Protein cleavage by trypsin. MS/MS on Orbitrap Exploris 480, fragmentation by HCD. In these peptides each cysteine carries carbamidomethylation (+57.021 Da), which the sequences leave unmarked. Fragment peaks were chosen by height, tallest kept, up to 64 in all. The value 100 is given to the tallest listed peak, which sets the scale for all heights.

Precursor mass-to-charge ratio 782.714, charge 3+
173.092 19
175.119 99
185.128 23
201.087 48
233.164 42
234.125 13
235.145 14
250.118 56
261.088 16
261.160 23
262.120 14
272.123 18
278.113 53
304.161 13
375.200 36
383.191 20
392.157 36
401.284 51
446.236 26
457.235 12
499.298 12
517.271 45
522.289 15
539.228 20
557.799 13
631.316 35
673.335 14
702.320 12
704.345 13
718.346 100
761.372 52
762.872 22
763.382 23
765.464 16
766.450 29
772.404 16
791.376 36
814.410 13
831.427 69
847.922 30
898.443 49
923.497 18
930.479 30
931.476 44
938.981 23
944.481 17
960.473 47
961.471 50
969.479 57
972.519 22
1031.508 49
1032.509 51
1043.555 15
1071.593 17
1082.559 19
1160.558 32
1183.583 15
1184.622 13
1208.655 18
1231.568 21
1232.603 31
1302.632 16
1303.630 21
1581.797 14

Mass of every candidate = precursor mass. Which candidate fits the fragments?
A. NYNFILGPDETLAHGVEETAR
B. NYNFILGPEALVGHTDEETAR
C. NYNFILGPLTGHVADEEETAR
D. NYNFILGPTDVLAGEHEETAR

Selected: A, NYNFILGPDETLAHGVEETAR. Compare the matched b and y ions: 12 for A, 8 for B, 7 for C and 7 for D.

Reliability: 0.99
Identified fragments: {"175.119": "y1", "250.118": "a2", "261.088": "b2-NH3", "278.113": "b2", "383.191": "int. LGPD", "392.157": "b3", "539.228": "b4", "704.345": "y6", "761.372": "y7", "762.872": "y14(2+)", "791.376": "y15(2+)", "847.922": "y16(2+)", "898.443": "y8", "969.479": "y9", "1082.559": "y10"}
Further peaks fit a co-eluting peptide: MNKGELVSAIAAEAELSNAAAER, charge 3, m/z 782.40; its peaks: y2 304.161, y3 375.200, y4 446.236, y5 517.271, y6 631.316, b6 673.335, y7 718.346, b7 772.404, y8 831.427, b9 930.479, y9 960.473, y10 1031.508, b10 1043.555, y11 1160.558, y13 1302.632